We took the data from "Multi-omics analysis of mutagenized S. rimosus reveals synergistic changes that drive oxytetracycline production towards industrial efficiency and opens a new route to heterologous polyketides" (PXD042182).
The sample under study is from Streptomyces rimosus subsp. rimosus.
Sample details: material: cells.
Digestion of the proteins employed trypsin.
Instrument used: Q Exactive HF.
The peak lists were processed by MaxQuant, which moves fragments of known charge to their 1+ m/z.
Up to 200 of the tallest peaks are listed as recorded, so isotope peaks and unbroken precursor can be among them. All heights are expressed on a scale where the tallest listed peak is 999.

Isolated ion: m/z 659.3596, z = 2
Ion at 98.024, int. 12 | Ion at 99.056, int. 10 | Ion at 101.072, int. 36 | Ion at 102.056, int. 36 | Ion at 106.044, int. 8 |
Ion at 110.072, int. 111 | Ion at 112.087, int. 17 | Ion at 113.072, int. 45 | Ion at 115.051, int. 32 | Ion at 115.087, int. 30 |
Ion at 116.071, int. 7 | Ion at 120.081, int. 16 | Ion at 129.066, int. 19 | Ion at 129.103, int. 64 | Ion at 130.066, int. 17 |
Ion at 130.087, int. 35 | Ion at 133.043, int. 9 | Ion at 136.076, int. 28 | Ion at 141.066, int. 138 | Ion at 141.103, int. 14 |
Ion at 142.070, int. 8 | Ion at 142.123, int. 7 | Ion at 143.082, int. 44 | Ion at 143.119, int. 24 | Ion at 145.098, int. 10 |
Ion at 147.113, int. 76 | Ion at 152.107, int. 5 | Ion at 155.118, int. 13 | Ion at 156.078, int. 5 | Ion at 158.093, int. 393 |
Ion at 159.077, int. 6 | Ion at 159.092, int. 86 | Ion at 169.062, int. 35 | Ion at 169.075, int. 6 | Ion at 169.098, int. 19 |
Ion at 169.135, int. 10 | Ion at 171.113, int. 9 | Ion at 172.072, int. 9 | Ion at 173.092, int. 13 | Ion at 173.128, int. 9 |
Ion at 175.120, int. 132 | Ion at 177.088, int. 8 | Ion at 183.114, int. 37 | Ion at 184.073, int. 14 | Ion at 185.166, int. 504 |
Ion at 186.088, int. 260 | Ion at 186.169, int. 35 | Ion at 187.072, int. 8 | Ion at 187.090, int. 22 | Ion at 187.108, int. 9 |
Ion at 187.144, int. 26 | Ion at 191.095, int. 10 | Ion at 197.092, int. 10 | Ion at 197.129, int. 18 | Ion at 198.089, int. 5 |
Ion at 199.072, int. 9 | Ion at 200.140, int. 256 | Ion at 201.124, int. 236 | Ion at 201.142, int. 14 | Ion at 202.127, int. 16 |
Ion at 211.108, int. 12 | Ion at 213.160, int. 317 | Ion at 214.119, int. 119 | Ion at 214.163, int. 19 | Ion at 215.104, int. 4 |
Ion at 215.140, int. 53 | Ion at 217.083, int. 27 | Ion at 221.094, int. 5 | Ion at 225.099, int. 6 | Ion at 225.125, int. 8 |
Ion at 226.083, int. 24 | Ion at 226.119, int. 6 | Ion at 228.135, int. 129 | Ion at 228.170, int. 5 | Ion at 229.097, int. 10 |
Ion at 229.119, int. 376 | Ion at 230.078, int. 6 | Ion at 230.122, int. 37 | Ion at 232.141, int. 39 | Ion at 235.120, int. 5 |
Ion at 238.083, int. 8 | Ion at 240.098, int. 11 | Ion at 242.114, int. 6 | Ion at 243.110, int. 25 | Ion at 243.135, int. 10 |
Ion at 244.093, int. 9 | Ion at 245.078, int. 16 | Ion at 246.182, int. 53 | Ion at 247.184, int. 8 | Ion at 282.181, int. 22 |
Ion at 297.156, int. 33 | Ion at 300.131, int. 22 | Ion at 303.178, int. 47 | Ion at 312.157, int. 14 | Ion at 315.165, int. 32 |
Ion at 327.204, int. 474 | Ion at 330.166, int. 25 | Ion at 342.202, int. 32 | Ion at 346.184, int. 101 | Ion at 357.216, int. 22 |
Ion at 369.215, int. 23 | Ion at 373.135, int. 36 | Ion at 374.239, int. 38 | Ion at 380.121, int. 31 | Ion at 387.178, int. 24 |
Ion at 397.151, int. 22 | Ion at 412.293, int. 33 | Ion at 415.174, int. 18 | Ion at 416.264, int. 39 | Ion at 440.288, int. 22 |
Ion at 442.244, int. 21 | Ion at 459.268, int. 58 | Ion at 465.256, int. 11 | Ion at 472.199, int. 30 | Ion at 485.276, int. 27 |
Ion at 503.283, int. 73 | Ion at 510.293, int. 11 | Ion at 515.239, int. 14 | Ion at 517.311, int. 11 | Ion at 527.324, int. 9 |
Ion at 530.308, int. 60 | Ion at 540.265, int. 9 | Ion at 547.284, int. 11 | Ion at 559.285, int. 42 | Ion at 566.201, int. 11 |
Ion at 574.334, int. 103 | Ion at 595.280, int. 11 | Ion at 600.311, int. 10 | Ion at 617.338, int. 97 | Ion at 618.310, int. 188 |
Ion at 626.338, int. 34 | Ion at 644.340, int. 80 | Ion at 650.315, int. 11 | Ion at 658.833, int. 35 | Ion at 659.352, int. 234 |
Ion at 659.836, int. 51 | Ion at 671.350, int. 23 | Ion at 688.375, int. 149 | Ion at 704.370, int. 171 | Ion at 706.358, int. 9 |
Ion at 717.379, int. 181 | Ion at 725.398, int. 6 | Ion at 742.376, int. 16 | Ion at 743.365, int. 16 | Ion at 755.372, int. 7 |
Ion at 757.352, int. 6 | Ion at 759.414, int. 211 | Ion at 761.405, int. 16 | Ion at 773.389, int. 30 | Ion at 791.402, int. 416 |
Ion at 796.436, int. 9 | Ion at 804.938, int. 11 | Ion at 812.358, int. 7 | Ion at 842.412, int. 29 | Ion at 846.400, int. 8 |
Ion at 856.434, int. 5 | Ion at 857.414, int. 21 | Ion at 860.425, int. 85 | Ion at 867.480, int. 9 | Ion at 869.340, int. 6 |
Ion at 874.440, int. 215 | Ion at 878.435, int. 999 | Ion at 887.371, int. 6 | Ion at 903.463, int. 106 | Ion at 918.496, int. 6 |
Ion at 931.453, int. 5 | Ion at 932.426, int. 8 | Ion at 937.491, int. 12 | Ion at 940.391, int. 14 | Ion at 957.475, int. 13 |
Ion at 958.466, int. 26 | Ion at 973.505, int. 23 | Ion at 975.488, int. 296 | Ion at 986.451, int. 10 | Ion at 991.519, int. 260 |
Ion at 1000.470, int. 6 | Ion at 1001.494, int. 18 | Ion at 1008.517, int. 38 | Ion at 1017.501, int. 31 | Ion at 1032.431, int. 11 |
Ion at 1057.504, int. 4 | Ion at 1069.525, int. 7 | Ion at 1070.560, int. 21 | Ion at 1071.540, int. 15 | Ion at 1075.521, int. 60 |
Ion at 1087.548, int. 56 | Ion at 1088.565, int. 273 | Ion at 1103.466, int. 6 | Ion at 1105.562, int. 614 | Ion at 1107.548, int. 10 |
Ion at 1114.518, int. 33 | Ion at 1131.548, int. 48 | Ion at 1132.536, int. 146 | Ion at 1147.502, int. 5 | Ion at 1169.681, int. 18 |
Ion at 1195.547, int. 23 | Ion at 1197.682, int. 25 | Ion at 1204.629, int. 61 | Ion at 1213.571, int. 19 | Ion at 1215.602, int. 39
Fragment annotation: imm R-NH3 at 112.087 | int SA-H2O at 141.066 | int SA-H2O M+1 at 142.070 | int LG-CO at 143.119 | y1-NH3 at 158.093 | int SA at 159.077 | int LG at 171.113 | int GN at 172.072 | int LS-CO at 173.128 | y1 at 175.120 | int LS-H2O at 183.114 | a2 at 185.166 | a2 M+1 at 186.169 | int NL-CO at 200.140 | int LS at 201.124 | int NL-CO M+1 at 201.142 | int LS M+1 at 202.127 | b2 at 213.160 | int VN at 214.119 | b2 M+1 at 214.163 | int NL at 228.135 | int NLS-H2O at 297.156 | int NLS at 315.165 | b3 at 327.204 | y3 at 346.184 | a4 at 412.293 | b4 at 440.288 | y4-NH3 at 442.244 | y4 at 459.268 | b5-NH3 at 510.293 | b5 at 527.324 | y5 at 530.308 | y6-NH3 at 600.311 | y6 at 617.338 | y7 at 704.370 | y8-H2O at 773.389 | y8 at 791.402 | y9-H2O at 860.425 | y9 at 878.435 | y10-H2O at 973.505 | y10 at 991.519 | y11-H2O at 1087.548 | y11 at 1105.562 | y12 at 1204.629
ID: IVNLSSSSALGNR (0.99)
Elemental formula: C54H96N18O20; Monoisotopic mass: 1316.7048 Da; Precursor error: -0.1 ppm; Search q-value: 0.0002; Protein match: Short-chain reductase protein NovJ (novJ, A0ABY3ZBP2); Species: Streptomyces rimosus; Precursor neutral mass: 1316.705 Da; Residues the ladder does not order: G11-N12